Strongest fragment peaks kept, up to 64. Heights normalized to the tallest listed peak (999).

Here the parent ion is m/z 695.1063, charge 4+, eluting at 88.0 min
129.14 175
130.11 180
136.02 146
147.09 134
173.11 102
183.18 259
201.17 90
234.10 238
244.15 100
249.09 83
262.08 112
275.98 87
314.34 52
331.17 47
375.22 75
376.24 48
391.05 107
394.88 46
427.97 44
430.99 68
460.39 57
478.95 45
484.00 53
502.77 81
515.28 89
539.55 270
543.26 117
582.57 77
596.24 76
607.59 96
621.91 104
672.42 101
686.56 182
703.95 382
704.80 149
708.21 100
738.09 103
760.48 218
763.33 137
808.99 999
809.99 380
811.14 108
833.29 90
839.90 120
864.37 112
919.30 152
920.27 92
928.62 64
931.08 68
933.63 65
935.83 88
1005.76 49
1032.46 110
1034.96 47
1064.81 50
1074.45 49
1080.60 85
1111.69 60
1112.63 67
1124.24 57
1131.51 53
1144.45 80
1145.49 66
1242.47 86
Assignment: NFEVKADDLEPIEELGRGAYGVVEK (very strong, 99%)
Precursor mass error: +1.5 ppm
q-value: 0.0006
Neutral mass: 2776.396 Da
Explained peaks: y15++ at 808.99, y13++ at 703.95, y15+++ at 539.55, a2+ at 234.10, y14++ at 760.48, b12++ at 686.56, y1-H2O+ at 129.14, b8+ at 919.30, imm. Y at 136.02, y1+ at 147.09, y16-H2O++ at 864.37, b2+ at 262.08, b9+ at 1032.46, b3+ at 391.05, b2-H2O+ at 244.15, b8+ isotope at 920.27, y2+ at 275.98, y20++ at 1080.60, b10-NH3+ or y21++ at 1144.45, y16+++ at 582.57, y3+ at 375.22, b20++ at 1124.24, b8++ at 460.39, y11-NH3+ at 1131.51

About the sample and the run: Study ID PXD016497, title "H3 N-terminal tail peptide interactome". The sample was taken from Xenopus laevis. Sample details: material: egg extract; extract: biotinylated H3.3 N-terminal tail peptide pull-down, streptavidin beads. Proteins were digested with trypsin. Fragmentation was carried out by HCD, with Orbitrap Fusion as the instrument. Low-resolution MS/MS; allow 0.5 m/z on fragment masses.